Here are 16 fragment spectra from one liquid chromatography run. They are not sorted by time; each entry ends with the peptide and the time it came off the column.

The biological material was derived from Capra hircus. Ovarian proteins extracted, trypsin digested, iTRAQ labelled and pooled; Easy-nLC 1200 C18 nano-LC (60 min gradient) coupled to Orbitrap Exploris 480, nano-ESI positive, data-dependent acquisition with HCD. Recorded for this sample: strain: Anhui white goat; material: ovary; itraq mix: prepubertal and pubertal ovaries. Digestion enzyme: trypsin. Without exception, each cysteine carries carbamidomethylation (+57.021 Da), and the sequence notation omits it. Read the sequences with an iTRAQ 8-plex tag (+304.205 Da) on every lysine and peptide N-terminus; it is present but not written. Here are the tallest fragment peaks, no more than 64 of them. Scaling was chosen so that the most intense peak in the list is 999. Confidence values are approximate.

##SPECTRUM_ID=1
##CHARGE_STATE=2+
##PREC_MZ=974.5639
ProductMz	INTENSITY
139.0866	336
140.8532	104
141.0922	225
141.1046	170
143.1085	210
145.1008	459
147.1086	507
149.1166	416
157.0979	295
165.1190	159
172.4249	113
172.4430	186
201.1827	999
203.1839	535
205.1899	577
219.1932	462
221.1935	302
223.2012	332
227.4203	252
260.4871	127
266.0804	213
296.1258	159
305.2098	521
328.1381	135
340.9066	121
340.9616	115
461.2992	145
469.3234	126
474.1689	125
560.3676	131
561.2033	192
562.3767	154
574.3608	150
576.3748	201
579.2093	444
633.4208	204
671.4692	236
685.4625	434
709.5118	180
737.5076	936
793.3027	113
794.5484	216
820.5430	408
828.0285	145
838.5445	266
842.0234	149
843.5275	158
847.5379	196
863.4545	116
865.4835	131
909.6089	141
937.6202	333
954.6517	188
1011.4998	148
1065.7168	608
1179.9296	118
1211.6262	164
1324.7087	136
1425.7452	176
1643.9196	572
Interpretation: KTVKPSECS, 95%
Peaks accounted for: {"y2": 266.08, "y5": 579.21, "y6": 1011.50, "y8": 1211.63, "b1": 737.51, "b2": 838.54, "b3": 937.62, "b4(2+)": 685.46, "b7(2+)": 842.02, "b2-H2O": 820.54, "a1": 709.51, "int(TVK)": 633.42, "intact tag": 305.21}
Recorded at 22.7 min

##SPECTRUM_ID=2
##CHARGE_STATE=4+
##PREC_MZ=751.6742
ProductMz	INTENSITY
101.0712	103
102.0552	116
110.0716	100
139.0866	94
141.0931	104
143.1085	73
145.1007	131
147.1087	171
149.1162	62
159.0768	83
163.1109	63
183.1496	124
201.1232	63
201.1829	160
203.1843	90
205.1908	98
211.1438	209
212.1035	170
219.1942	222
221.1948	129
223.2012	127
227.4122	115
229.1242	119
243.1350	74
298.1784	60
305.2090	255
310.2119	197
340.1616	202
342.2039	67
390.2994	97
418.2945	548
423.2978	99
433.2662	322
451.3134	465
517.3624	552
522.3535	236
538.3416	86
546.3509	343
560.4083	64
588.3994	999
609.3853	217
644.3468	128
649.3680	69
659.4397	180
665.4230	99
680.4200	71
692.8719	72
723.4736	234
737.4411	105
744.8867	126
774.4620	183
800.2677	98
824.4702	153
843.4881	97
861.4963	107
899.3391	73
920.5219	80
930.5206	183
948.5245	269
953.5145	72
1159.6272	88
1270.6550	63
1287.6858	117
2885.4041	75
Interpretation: QLIDSSPNQPLVILEVESGASAK, 99%
Peaks accounted for: {"y1": 451.31, "y2": 522.35, "y3": 609.39, "y4": 680.42, "y5": 737.44, "y6": 824.47, "y7": 953.51, "b1": 433.27, "b2": 546.35, "b3": 659.44, "b4": 774.46, "b5": 861.50, "b6": 948.52, "b8": 1159.63, "b9": 1287.69, "b5-H2O": 843.49, "b6-H2O": 930.52, "b9-NH3": 1270.66, "int(PLV)": 310.21, "int(PNQ)": 340.16, "int(PLVILE)": 665.42, "imm Q": 101.07, "imm E": 102.06, "intact tag": 305.21}
Recorded at 56.0 min

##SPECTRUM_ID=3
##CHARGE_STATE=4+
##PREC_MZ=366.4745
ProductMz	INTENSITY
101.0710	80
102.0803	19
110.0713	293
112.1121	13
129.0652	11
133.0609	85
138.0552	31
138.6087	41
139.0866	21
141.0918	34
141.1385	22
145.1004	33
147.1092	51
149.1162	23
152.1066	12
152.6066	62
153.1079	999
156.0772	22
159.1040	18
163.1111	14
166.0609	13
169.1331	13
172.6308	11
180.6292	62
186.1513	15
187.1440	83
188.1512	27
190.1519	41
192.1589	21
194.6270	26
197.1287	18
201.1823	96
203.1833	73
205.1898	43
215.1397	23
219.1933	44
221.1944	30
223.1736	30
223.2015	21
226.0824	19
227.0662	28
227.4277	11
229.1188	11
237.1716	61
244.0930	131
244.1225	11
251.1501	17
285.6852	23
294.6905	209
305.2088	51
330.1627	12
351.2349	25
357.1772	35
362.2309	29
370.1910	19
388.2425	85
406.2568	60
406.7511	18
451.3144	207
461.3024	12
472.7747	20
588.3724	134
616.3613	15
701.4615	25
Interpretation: TIDQIHK, 95%
Peaks accounted for: {"y1": 451.31, "y2": 588.37, "y2(2+)": 294.69, "y3": 701.46, "y3(2+)": 351.23, "y5(2+)": 472.77, "b1": 406.26, "y4-NH3(2+)": 406.75, "b3-H2O": 616.36, "int(IDQ)": 357.18, "imm Q": 101.07, "imm H": 110.07, "intact tag": 305.21}
Recorded at 28.2 min

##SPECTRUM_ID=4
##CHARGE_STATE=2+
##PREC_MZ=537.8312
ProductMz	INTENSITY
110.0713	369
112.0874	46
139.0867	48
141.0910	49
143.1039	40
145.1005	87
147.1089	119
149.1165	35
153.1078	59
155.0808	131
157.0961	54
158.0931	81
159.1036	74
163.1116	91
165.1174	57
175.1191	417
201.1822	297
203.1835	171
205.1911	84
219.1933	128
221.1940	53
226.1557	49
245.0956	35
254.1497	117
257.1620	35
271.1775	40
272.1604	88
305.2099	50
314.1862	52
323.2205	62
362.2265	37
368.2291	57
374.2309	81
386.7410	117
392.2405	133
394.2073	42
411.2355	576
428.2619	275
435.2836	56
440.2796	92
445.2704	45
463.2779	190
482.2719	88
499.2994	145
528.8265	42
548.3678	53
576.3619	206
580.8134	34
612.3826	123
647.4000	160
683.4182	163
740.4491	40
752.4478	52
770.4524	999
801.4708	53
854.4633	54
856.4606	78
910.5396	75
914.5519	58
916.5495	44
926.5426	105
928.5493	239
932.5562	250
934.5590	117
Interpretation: SALAPGVR, 99%
Peaks accounted for: {"y1": 175.12, "y4": 428.26, "y5": 499.30, "y6": 612.38, "y7": 683.42, "b1": 392.24, "b2": 463.28, "b3": 576.36, "b4": 647.40, "b6": 801.47, "y1-NH3": 158.09, "y2-NH3": 257.16, "y3-NH3": 314.19, "y4-NH3": 411.24, "y5-NH3": 482.27, "b2-H2O": 445.27, "a2": 435.28, "a3": 548.37, "precursor-H2O(2+)": 528.83, "int(PGV)": 254.15, "imm R-NH3": 112.09, "intact tag": 305.21}
Recorded at 28.5 min

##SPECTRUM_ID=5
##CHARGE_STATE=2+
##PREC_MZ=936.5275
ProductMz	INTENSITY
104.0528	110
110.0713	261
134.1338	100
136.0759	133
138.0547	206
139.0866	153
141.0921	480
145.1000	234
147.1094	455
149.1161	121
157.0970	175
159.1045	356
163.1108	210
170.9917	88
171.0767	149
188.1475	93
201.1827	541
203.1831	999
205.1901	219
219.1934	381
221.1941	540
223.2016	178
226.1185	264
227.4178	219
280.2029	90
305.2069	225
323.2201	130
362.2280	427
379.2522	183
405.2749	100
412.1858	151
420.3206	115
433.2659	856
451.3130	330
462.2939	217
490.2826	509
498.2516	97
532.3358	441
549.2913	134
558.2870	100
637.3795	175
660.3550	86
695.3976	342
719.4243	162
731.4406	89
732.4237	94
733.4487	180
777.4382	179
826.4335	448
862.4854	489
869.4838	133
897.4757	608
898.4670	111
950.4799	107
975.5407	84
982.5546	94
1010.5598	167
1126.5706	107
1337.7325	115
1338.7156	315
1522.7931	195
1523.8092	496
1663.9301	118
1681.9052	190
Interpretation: QVYMALPQGEK, 99%
Peaks accounted for: {"y1": 451.31, "y3": 637.38, "y5": 862.49, "b1": 433.27, "b2": 532.34, "b3": 695.40, "b4": 826.43, "b5": 897.48, "b6": 1010.56, "a1": 405.27, "a5": 869.48, "imm M": 104.05, "imm Y": 136.08}
Recorded at 39.6 min

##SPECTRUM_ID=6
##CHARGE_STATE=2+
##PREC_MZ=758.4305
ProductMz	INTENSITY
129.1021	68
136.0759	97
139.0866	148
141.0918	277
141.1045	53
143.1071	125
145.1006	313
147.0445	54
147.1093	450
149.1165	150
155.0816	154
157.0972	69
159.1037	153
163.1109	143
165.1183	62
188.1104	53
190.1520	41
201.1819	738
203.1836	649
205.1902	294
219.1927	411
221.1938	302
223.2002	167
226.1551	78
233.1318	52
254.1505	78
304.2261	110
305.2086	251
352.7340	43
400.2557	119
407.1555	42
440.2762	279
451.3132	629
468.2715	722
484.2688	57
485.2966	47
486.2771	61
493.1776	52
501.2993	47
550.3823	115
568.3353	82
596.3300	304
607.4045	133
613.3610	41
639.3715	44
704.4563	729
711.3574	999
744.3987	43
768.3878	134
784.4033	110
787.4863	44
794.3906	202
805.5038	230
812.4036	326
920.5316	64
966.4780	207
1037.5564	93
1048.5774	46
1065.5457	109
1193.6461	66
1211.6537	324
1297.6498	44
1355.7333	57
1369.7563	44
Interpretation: YQDTPGVK, 99%
Peaks accounted for: {"y1": 451.31, "y2": 550.38, "y3": 607.40, "y4": 704.46, "y4(2+)": 352.73, "y5": 805.50, "y6": 920.53, "b1": 468.27, "b2": 596.33, "b3": 711.36, "b4": 812.40, "b6": 966.48, "b7": 1065.55, "y5-H2O": 787.49, "b4-H2O": 794.39, "a1": 440.28, "a2": 568.34, "a7": 1037.56, "int(GV-CO)": 129.10, "int(PG)": 155.08, "int(GV)": 157.10, "int(PGV)": 254.15, "imm Y": 136.08, "intact tag": 305.21}
Recorded at 27.8 min

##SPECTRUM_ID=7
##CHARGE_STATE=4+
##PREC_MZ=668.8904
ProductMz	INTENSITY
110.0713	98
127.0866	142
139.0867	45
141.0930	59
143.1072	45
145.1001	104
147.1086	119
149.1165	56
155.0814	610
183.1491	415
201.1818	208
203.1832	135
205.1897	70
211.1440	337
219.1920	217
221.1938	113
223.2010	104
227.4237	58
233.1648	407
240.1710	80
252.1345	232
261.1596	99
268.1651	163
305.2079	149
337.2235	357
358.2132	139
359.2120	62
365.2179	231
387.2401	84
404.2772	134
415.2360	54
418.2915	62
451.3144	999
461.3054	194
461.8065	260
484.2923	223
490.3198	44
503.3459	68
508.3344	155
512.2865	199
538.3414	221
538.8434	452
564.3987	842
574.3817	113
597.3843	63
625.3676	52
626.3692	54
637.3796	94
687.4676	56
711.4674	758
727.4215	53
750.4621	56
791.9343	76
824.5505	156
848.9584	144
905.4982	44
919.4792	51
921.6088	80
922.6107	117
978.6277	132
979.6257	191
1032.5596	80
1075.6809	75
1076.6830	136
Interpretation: VVALSELSVHNENLLLEGK, 99%
Peaks accounted for: {"y1": 451.31, "y2": 508.33, "y3": 637.38, "y4": 750.46, "b1": 404.28, "b2": 503.35, "b3": 574.38, "b4": 687.47, "b11(2+)": 727.42, "b12(2+)": 791.93, "b13(2+)": 848.96, "b14(2+)": 905.50, "imm H": 110.07, "intact tag": 305.21}
Recorded at 55.8 min

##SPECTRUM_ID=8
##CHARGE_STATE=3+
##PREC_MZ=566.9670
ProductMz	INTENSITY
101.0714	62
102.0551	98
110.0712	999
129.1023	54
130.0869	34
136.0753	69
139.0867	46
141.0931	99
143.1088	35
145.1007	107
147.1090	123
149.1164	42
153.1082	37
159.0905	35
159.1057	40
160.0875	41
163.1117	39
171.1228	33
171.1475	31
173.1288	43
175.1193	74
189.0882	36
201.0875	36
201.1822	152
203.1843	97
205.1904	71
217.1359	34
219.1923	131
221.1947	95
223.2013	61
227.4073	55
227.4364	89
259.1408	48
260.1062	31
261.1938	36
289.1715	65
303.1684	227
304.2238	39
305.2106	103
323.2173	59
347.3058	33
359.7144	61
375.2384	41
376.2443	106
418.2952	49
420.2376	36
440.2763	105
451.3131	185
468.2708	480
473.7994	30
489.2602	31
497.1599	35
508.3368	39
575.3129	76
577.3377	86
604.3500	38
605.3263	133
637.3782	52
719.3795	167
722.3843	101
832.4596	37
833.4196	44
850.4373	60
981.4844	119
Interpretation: YHLMQFAEVTR, 99%
Peaks accounted for: {"y1": 175.12, "y3": 375.24, "y5": 575.31, "y6": 722.38, "y7": 850.44, "y8": 981.48, "b1": 468.27, "b2": 605.33, "b2(2+)": 303.17, "b3(2+)": 359.71, "b5(2+)": 489.26, "y2-NH3": 259.14, "y7-NH3": 833.42, "a1": 440.28, "a2": 577.34, "int(AE)": 201.09, "int(MQ)": 260.11, "imm Q": 101.07, "imm E": 102.06, "imm H": 110.07, "imm Y": 136.08, "intact tag": 305.21}
Recorded at 43.6 min

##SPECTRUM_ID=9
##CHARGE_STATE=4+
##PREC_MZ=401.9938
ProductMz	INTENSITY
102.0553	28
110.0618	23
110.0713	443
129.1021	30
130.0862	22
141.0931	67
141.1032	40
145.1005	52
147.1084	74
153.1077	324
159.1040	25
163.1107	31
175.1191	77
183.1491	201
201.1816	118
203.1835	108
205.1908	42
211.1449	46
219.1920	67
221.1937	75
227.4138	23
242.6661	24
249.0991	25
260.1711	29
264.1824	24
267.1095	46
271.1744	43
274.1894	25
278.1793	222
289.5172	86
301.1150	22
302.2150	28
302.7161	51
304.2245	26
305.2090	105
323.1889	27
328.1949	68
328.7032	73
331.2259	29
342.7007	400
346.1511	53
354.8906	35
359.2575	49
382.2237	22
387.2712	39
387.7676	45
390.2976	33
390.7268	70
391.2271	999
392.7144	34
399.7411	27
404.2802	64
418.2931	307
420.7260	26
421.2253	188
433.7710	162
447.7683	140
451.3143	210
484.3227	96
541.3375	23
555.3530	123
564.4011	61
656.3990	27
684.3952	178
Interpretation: IHEPIM(+15.99)LK, 99%
Peaks accounted for: {"y1": 451.31, "y2": 564.40, "b1": 418.29, "b2": 555.35, "b2(2+)": 278.18, "b3": 684.40, "b3(2+)": 342.70, "b4(2+)": 391.23, "b5(2+)": 447.77, "y2-NH3(2+)": 274.19, "b4-H2O(2+)": 382.22, "a1": 390.30, "a3": 656.40, "int(PI-CO)": 183.15, "int(PI)": 211.14, "int(HE-H2O)": 249.10, "int(HE)": 267.11, "imm E": 102.06, "imm H": 110.07, "intact tag": 305.21}
Recorded at 35.9 min

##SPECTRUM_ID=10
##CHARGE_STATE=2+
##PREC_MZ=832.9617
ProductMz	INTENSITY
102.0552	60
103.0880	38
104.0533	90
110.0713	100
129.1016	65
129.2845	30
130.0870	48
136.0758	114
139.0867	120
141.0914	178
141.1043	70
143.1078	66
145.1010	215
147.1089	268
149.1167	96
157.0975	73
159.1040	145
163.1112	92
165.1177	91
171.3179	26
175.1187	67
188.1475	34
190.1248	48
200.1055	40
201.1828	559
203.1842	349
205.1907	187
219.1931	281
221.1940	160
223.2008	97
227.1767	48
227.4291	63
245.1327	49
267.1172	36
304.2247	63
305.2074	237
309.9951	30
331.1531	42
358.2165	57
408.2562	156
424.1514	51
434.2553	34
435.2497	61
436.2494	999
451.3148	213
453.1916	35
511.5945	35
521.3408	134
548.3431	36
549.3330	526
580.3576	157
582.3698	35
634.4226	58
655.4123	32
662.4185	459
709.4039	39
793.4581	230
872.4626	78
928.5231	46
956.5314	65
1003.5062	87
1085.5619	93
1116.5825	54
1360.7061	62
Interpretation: MILMYEEK, 99%
Peaks accounted for: {"y1": 451.31, "y2": 580.36, "y3": 709.40, "y4": 872.46, "y5": 1003.51, "y6": 1116.58, "b1": 436.25, "b2": 549.33, "b3": 662.42, "b4": 793.46, "b5": 956.53, "b6": 1085.56, "a1": 408.26, "a2": 521.34, "a3": 634.42, "a5": 928.52, "int(LM)": 245.13, "int(ILM)": 358.22, "int(MYE)": 424.15, "imm E": 102.06, "imm M": 104.05, "imm Y": 136.08}
Recorded at 47.2 min

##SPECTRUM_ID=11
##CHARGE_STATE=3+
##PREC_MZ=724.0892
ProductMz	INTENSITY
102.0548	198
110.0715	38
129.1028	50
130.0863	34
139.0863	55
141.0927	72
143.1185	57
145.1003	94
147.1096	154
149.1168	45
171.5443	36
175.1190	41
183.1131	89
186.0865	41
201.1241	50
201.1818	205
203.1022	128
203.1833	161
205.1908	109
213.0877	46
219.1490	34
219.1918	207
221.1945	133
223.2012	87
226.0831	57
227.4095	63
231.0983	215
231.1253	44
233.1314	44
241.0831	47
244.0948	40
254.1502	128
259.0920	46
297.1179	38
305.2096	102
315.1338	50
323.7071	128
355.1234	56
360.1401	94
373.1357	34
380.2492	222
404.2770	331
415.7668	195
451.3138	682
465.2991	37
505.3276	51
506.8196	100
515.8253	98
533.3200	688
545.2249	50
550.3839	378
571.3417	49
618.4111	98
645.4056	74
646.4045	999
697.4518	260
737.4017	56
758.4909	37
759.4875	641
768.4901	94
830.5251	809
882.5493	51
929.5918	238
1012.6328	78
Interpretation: VEIIAVTEENAFVK, 99%
Peaks accounted for: {"y1": 451.31, "y2": 550.38, "y3": 697.45, "y4": 768.49, "b1": 404.28, "b2": 533.32, "b3": 646.40, "b4": 759.49, "b5": 830.53, "b6": 929.59, "b7-H2O": 1012.63, "a2": 505.33, "a3": 618.41, "int(VT-H2O)": 183.11, "int(NA)": 186.09, "int(VT)": 201.12, "int(TE-CO)": 203.10, "int(TE-H2O)": 213.09, "int(TE)": 231.10, "int(EE-H2O)": 241.08, "int(EE)": 259.09, "int(EEN-H2O)": 355.12, "int(TEE)": 360.14, "int(EEN)": 373.14, "imm E": 102.05, "intact tag": 305.21}
Recorded at 55.9 min

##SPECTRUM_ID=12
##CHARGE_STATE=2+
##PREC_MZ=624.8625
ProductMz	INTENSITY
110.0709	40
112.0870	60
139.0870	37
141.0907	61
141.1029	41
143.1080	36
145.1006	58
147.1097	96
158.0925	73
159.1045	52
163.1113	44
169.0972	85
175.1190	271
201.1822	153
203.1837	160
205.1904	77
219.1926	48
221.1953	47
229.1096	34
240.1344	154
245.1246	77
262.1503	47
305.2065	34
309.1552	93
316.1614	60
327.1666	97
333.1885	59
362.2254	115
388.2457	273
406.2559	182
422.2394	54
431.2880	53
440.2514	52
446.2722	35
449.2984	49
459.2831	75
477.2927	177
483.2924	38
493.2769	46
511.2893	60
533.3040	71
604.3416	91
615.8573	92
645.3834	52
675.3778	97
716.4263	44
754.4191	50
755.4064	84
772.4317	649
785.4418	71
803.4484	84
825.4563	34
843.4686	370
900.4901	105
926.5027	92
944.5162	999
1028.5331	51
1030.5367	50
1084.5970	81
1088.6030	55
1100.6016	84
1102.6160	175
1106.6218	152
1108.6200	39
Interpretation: TAPAASLASR, 99%
Peaks accounted for: {"y1": 175.12, "y2": 262.15, "y3": 333.19, "y4": 446.27, "y5": 533.30, "y6": 604.34, "y7": 675.38, "y8": 772.43, "y9": 843.47, "y9(2+)": 422.24, "b1": 406.26, "b2": 477.29, "b4": 645.38, "b5": 716.43, "y1-NH3": 158.09, "y2-NH3": 245.12, "y3-NH3": 316.16, "y8-H2O": 754.42, "y8-NH3": 755.41, "y9-H2O": 825.46, "b2-H2O": 459.28, "b6-H2O": 785.44, "a2": 449.30, "precursor-H2O(2+)": 615.86, "int(AP-CO)": 141.10, "int(AP)": 169.10, "int(APA)": 240.13, "int(PAAS)": 327.17, "int(PAASL)": 440.25, "int(PAASLA)": 511.29, "imm R-NH3": 112.09}
Recorded at 27.0 min

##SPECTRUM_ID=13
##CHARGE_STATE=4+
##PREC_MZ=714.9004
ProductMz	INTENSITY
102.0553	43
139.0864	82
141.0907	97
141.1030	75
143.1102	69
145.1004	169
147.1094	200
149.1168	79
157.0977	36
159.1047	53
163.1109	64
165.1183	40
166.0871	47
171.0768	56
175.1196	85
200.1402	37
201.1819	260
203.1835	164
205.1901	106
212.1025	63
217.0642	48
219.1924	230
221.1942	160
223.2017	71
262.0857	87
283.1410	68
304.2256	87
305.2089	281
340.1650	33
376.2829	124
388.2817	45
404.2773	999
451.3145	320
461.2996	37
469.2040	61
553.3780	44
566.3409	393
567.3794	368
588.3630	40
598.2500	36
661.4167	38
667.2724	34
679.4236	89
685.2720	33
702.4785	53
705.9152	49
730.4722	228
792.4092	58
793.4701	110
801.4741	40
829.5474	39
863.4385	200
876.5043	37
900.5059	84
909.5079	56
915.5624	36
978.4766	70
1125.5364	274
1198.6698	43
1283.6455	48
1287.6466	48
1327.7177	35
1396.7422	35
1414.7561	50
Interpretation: VPSIKPNAGEESVM(+15.99)NLDK, 99%
Peaks accounted for: {"y1": 451.31, "y2": 566.34, "y3": 679.42, "y4": 793.47, "b1": 404.28, "b3": 588.36, "b5(2+)": 567.38, "b10(2+)": 801.47, "b12(2+)": 909.51, "y3-H2O": 661.42, "y5-CH4SO": 876.50, "b12-H2O(2+)": 900.51, "a1": 376.28, "int(PNAGE)": 469.20, "int(PSIK)": 730.47, "imm E": 102.06, "intact tag": 305.21}
Recorded at 38.0 min

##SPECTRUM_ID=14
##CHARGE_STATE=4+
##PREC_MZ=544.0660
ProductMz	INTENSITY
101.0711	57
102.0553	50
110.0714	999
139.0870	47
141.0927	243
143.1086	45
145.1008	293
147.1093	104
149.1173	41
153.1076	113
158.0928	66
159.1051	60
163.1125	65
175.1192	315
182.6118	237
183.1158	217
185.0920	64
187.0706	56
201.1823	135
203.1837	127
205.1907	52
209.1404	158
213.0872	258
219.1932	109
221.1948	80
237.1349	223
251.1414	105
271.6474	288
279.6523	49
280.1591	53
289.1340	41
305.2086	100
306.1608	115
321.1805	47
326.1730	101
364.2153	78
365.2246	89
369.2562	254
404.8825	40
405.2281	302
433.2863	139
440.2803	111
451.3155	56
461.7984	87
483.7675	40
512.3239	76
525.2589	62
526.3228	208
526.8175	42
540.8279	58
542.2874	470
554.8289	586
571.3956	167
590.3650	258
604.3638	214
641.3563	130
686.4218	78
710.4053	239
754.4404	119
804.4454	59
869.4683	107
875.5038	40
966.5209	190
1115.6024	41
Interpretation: KQGEGVPDLVHVMR, 99%
Peaks accounted for: {"y1": 175.12, "y2": 306.16, "y3": 405.23, "y4": 542.29, "y4(2+)": 271.65, "y5": 641.36, "y5(2+)": 321.18, "y6": 754.44, "y7": 869.47, "y8": 966.52, "y8(2+)": 483.77, "b1(2+)": 369.26, "b2(2+)": 433.29, "b3(2+)": 461.80, "b4(2+)": 526.32, "b5(2+)": 554.83, "b6(2+)": 604.36, "b8(2+)": 710.41, "y1-NH3": 158.09, "y2-NH3": 289.13, "y4-NH3": 525.26, "int(PD-CO)": 185.09, "int(GE)": 187.07, "int(VH-CO)": 209.14, "int(PD)": 213.09, "int(VH)": 237.13, "int(PDL)": 326.17, "imm Q": 101.07, "imm E": 102.06, "imm H": 110.07}
Recorded at 36.9 min

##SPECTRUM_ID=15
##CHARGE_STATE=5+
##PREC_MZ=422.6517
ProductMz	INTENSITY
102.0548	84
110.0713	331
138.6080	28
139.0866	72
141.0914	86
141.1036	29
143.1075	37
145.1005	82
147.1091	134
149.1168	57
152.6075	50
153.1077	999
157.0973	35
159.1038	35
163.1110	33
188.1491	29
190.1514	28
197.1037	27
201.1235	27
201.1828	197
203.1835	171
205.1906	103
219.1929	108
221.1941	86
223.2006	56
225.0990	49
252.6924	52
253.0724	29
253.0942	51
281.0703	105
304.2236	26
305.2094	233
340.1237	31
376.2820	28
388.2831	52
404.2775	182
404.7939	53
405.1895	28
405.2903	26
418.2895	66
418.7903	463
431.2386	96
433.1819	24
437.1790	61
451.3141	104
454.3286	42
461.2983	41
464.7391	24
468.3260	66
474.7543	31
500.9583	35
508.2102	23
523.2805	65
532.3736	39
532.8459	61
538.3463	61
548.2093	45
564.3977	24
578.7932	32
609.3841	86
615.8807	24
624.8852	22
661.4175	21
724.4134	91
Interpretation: VKVEPSHDASK, 99%
Peaks accounted for: {"y1": 451.31, "y2": 538.35, "y3": 609.38, "y4": 724.41, "y5(2+)": 431.24, "y6(2+)": 474.75, "y7(2+)": 523.28, "b1": 404.28, "b2(2+)": 418.79, "b3(2+)": 468.33, "b4(2+)": 532.85, "b6(2+)": 624.89, "b8(3+)": 500.96, "y8-H2O(2+)": 578.79, "b6-H2O(2+)": 615.88, "a1": 376.28, "int(SHD)": 340.12, "int(PSHD)": 437.18, "int(PSHDA)": 508.21, "int(KVE)": 661.42, "imm E": 102.05, "imm H": 110.07, "intact tag": 305.21}
Recorded at 22.6 min

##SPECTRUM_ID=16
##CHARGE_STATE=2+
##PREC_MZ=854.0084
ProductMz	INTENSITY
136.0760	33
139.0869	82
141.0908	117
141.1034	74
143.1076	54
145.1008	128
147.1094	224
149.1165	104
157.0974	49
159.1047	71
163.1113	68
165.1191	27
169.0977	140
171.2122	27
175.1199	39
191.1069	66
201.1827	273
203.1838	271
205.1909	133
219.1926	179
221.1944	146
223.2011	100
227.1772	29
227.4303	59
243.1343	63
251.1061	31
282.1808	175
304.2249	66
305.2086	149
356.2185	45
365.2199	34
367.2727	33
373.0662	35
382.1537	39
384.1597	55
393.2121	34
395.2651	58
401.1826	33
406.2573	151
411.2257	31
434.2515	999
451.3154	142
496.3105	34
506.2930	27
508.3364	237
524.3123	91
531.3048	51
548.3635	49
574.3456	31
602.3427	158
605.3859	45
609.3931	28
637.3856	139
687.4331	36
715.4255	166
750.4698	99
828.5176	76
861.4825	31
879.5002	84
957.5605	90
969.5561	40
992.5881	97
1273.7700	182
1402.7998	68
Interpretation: EPALLELEGK, 99%
Peaks accounted for: {"y1": 451.32, "y2": 508.34, "y3": 637.39, "y4": 750.47, "y5": 879.50, "y6": 992.59, "y9": 1273.77, "b1": 434.25, "b2": 531.30, "b3": 602.34, "b4": 715.43, "b5": 828.52, "b6": 957.56, "y5-H2O": 861.48, "a1": 406.26, "a3": 574.35, "a4": 687.43, "int(PA)": 169.10, "int(LE)": 243.13, "int(PAL)": 282.18, "int(LLE)": 356.22, "int(PALL)": 395.27, "intact tag": 305.21}
Recorded at 45.9 min